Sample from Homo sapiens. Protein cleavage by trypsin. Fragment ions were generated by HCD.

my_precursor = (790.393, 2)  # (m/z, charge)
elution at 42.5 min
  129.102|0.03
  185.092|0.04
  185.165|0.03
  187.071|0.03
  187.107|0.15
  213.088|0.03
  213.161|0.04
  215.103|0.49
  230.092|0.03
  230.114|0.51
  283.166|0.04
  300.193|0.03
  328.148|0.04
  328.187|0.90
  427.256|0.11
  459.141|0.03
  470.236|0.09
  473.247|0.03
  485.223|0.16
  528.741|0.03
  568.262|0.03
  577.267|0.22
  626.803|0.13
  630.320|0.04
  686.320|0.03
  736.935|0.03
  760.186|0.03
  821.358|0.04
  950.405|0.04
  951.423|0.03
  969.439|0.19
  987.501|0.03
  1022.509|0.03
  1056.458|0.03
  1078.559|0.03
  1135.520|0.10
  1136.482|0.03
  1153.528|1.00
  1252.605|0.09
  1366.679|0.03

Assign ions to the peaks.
[(470.236, "y4"), (969.439, "y8"), (485.223, "y8++"), (528.741, "y9++ +S"), (1153.528, "y10 +P"), (577.267, "y10++"), (1252.605, "y11 +V"), (626.803, "y11++"), (215.103, "b2 +DV"), (328.187, "b3 +I"), (427.256, "b4 +V"), (129.102, "y1-H2O"), (1135.520, "y10-H2O"), (568.262, "y10-H2O++"), (187.107, "a2"), (300.193, "a3"), (185.092, "internal-PS"), (185.165, "internal-VI-CO"), (187.071, "internal-EG"), (213.161, "internal-VI")]

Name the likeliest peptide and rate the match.
DVIVPSPWTDHEGK, very strong

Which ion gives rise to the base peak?
Ion: y10. m/z: 1153.528. Corresponds to the last 10 residues (PSPWTDHEGK), charge 1+.

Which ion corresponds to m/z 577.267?
What appears at m/z 577.267 is y10++, namely the last 10 residues (PSPWTDHEGK), charge 2+.